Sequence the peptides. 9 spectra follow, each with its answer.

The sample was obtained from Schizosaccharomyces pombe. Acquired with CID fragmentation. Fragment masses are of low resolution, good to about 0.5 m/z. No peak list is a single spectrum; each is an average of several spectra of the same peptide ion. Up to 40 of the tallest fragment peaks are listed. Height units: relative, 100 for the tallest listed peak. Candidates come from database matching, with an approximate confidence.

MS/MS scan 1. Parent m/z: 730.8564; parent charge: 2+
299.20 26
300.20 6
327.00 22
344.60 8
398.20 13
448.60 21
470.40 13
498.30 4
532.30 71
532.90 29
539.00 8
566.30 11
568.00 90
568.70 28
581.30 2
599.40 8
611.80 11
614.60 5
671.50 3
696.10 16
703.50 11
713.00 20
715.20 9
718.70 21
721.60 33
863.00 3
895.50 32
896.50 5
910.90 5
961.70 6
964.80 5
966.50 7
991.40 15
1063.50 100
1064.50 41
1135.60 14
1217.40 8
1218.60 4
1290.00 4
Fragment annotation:
299.20 → a2
327.00 → b2
398.20 → b3
448.60 → y8(2+)
470.40 → y4
532.30 → y10(2+)
566.30 → b5
568.00 → y11(2+)
581.30 → y5-H2O
599.40 → y5
721.60 → precursor-H2O(2+)
895.50 → y8
896.50 → y8 M+1
966.50 → y9
991.40 → b9
1063.50 → y10
1064.50 → y10 M+1
1217.40 → b11
1218.60 → b11 M+1
Suggested sequence: YYAPAPQAEPEPK [99%]
Cleavages seen: 7 of 12
Protein's organism: Schizosaccharomyces pombe
Stretches of unproven order: P6-A8, P10-E11, P12-K13

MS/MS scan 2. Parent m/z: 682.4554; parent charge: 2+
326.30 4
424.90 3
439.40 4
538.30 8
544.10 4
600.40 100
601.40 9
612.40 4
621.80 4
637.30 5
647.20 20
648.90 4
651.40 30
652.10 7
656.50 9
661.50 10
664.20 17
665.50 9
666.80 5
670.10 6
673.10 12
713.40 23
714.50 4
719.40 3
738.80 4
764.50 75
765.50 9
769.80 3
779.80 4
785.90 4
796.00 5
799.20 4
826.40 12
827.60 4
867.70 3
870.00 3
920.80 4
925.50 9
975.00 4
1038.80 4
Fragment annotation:
326.30 → b3
439.40 → b4
538.30 → b5
600.40 → y5
601.40 → y5 M+1
651.40 → b6
713.40 → y6
714.50 → y6 M+1
764.50 → b7
765.50 → b7 M+1
826.40 → y7
827.60 → y7 M+1
925.50 → y8
Suggested sequence: VLLIVLLPSIQR [90%]
Cleavages seen: 5 of 11
Protein's organism: Schizosaccharomyces pombe
Stretches of unproven order: V1-L3, P8-R12

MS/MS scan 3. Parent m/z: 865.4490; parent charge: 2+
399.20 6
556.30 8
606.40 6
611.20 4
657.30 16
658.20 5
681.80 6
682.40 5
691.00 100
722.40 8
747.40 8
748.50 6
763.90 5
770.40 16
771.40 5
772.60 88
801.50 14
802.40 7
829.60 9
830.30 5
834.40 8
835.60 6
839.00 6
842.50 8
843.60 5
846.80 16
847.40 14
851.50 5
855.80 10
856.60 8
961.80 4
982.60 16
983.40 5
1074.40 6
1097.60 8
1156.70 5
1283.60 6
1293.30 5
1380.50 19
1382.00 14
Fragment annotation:
556.30 → y5
657.30 → y6
658.20 → y6 M+1
691.00 → y12(2+)
770.40 → y7
771.40 → y7 M+1
772.60 → y13(2+)
851.50 → y8-H2O
982.60 → y9
983.40 → y9 M+1
1097.60 → y10
1156.70 → b10-H2O
Suggested sequence: SVYPWDIVITHQSGK [99%]
Cleavages seen: 7 of 14
Protein's organism: Schizosaccharomyces pombe
Stretches of unproven order: S1-V2, P4-W5, I7-V8, H11-K15

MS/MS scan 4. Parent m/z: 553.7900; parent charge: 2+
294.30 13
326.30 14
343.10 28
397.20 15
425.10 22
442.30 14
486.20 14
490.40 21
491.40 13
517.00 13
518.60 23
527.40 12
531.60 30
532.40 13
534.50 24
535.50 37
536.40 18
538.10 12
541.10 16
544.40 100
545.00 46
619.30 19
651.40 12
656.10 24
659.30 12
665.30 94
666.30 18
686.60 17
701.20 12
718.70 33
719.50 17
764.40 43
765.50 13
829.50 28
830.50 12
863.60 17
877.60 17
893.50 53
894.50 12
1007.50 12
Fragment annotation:
294.30 → y2
343.10 → b3
425.10 → b4-NH3
442.30 → b4
544.40 → precursor-H2O(2+)
665.30 → y5
764.40 → y6
765.50 → y6 M+1
893.50 → y7
894.50 → y7 M+1
1007.50 → y8
Suggested sequence: VNEVIEEFK [99%]
Cleavages seen: 5 of 8
Protein's organism: Schizosaccharomyces pombe
Stretches of unproven order: I5-E7, F8-K9

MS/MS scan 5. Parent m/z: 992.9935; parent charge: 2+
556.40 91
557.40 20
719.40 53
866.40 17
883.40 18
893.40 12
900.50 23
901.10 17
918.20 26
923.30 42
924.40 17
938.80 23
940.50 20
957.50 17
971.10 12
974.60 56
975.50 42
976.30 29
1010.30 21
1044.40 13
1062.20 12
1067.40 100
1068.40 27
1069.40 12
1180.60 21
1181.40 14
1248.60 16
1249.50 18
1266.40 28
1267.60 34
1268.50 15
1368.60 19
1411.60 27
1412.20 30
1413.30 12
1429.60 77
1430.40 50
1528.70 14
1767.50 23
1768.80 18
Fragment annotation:
556.40 → y5
557.40 → y5 M+1
719.40 → y6
866.40 → y7
900.50 → b9-H2O
918.20 → b9
923.30 → y8
924.40 → y8 M+1
957.50 → b10-H2O
1010.30 → y9
1044.40 → b11-H2O
1062.20 → b11
1067.40 → y10
1068.40 → y10 M+1
1180.60 → y11
1181.40 → y11 M+1
1248.60 → b13-H2O
1249.50 → b13-NH3 or y12-H2O
1266.40 → b13
1267.60 → y12
1268.50 → y12 M+1
1368.60 → y13
1411.60 → b14-H2O
1429.60 → b14
1430.40 → b14 M+1
1528.70 → y14
1767.50 → b17
Suggested sequence: TNVAAC(cam)TSIGSGFYPQIAK [99%]
Cleavages seen: 11 of 18
Protein's organism: Schizosaccharomyces pombe
Stretches of unproven order: T1-A5, P15-I17, A18-K19

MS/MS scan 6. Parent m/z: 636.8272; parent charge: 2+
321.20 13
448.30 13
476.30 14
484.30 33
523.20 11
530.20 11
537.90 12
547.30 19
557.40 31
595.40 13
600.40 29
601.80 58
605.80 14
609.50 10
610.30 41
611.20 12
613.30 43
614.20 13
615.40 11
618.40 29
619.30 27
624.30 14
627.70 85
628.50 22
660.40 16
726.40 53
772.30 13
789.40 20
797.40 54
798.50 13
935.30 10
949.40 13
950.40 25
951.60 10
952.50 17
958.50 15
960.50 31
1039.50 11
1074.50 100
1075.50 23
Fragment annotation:
321.20 → y3
448.30 → a4
476.30 → b4
484.30 → y4
530.20 → b5-NH3
537.90 → y9(2+)
547.30 → b5
613.30 → y5
614.20 → y5 M+1
627.70 → precursor-H2O(2+)
660.40 → b6
726.40 → y6
789.40 → b7
797.40 → y7
798.50 → y7 M+1
952.50 → b8
960.50 → y8
1039.50 → b9
1074.50 → y9
1075.50 → y9 M+1
Suggested sequence: VVNYALEYSSK [99%]
Cleavages seen: 8 of 10
Protein's organism: Schizosaccharomyces pombe
Stretches of unproven order: S10-K11

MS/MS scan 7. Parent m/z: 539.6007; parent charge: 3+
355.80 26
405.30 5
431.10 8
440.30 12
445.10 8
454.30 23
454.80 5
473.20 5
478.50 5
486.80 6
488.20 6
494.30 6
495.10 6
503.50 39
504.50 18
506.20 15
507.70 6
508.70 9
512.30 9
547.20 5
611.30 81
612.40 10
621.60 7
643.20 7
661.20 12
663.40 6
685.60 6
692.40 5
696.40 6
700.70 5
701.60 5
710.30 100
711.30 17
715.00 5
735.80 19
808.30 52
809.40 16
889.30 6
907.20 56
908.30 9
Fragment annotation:
355.80 → y6(2+)
405.30 → y7(2+)
454.30 → b8(2+)
503.50 → b9(2+)
506.20 → y4-H2O
547.20 → b10(2+)
611.30 → y5
612.40 → y5 M+1
643.20 → b6-H2O
661.20 → b6
692.40 → y6-H2O
710.30 → y6
711.30 → y6 M+1
735.80 → b13(2+)
808.30 → b7
Suggested sequence: VVEM(ox)ADFVVSEFTK [90%]
Cleavages seen: 6 of 13
Protein's organism: Schizosaccharomyces pombe
Stretches of unproven order: V1-D6, E11-T13

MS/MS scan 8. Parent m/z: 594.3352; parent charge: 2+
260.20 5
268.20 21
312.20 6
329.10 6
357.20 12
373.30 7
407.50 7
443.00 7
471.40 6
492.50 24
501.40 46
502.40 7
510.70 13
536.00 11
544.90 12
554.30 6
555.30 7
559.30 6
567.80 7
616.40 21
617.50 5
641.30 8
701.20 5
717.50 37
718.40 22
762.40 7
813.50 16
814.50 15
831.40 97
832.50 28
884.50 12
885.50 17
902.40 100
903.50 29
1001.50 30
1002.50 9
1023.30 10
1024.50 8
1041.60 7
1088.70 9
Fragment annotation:
260.20 → y2
268.20 → b3-H2O
329.10 → a4
357.20 → b4
373.30 → y3
471.40 → b5
492.50 → y9-H2O(2+)
501.40 → y9(2+)
536.00 → y10-H2O(2+)
544.90 → y10(2+)
554.30 → b6-H2O
555.30 → b6-NH3
616.40 → y5
617.50 → y5 M+1
717.50 → y6
718.40 → y6 M+1
813.50 → y7-H2O
831.40 → y7
832.50 → y7 M+1
884.50 → y8-H2O
885.50 → y8-NH3
902.40 → y8
903.50 → y8 M+1
1001.50 → y9
1002.50 → y9 M+1
1041.60 → b10
1088.70 → y10
Suggested sequence: VSVANTNELLK [99%]
Cleavages seen: 9 of 10
Protein's organism: Schizosaccharomyces pombe
Stretches of unproven order: N7-E8

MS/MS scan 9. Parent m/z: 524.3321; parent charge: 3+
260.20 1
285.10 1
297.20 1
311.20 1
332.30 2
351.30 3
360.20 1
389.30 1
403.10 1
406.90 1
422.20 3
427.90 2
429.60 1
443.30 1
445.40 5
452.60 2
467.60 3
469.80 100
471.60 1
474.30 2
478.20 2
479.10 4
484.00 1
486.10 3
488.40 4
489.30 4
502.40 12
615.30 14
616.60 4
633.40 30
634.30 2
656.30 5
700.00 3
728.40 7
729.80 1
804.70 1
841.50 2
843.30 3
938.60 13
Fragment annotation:
422.20 → b8(2+)
469.80 → y8(2+)
486.10 → y4
502.40 → b5-H2O
615.30 → y5
633.40 → b6
634.30 → b6 M+1
656.30 → b12(2+)
700.00 → y12(2+)
728.40 → y6
843.30 → b8
938.60 → y8
Suggested sequence: TAAYLIPILELLLK [99%]
Cleavages seen: 6 of 13
Protein's organism: Schizosaccharomyces pombe
Stretches of unproven order: T1-A2, A3-I6, P7-I8, L13-K14